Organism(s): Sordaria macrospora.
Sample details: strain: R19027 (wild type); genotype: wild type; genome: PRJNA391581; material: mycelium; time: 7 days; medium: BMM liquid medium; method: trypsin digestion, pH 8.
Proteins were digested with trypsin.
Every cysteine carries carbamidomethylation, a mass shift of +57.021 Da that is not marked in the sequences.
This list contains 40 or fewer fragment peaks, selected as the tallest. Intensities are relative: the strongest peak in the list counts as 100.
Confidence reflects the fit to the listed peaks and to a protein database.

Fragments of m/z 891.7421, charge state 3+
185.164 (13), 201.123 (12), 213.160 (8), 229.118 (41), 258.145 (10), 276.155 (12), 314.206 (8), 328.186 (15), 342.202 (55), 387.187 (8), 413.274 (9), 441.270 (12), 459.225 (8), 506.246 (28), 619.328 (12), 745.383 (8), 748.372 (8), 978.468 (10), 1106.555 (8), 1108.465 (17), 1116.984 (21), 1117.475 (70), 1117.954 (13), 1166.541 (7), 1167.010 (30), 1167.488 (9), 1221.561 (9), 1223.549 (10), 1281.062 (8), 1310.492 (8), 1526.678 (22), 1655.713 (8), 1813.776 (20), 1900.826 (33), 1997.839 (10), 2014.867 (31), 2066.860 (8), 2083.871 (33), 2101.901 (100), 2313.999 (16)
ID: IDIVMSNSGTESW[+31.9898]DKTEEITEEK (probable)
PTMs: dioxidation on W13
Theoretical neutral mass: 2672.2011 Da
Intensity explained: 70%
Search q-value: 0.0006
Protein's organism: Sordaria macrospora
Measured neutral mass: 2672.204 Da
Order not shown by the fragments: I1-D2, S8-T10, S12-D14, T16-E17, T20-E21, E22-K23
Interpreted peaks: 276.155 (y2) | 506.246 (y4) | 619.328 (y5) | 748.372 (y6) | 978.468 (y8) | 1106.555 (y9) | 1526.678 (y12) | 1655.713 (y13) | 1900.826 (y16) | 2014.867 (y17) | 2101.901 (y18) | 1116.984 (y19++) | 229.118 (b2) | 342.202 (b3) | 441.270 (b4) | 258.145 (y2-H2O) | 387.187 (y3-H2O) | 1997.839 (y17-NH3) | 1108.465 (y19-NH3++) | 2313.999 (y20-H2O) | 201.123 (a2) | 314.206 (a3) | 413.274 (a4) | 185.164 (int(IV-CO)) | 213.160 (int(IV)) | 328.186 (int(DIV)) | 459.225 (int(DIVM))